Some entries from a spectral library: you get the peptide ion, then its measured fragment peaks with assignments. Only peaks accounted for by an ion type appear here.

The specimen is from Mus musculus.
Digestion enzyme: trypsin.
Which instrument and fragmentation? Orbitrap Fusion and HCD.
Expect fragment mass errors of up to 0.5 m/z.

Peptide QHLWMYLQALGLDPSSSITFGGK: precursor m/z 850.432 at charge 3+
-----
980.5 (999) y10
981.6 (688) y10 iso1
136.1 (541) imm(Y)
1095.5 (518) y11
1265.7 (386) y13
550.9 (340) b8++
490.9 (338) y10++
129.1 (332) y1-H2O
586.4 (320) b9++
859.3 (315) b6
159.1 (304) imm(W)
1096.6 (304) y11 iso1
972.5 (281) b7
1171.6 (267) b9
1100.6 (264) b8
539.3 (194) y11-H2O++
548.4 (192) y11++ or b4-NH3
509.3 (189) y5
1154.6 (180) b9-NH3
1172.6 (178) b9 iso1
408.3 (176) y4
709.4 (168) y7
537.4 (167) a4
-----
Reliability: 99%

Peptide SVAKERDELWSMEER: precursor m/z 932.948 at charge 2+
-----
915.5 (999) b8
839.9 (368) y13++
923.9 (284) precursor-H2O++
786.4 (162) b7
304.2 (144) y2
175.2 (143) y1
676.0 (119) y10++
458.3 (114) b8++
1079.6 (84) y8
768.4 (83) b7-H2O
515.4 (72) b5
258.1 (68) b3
498.4 (64) b5-NH3
241.1 (57) b3-NH3
-----
Reliability: 99%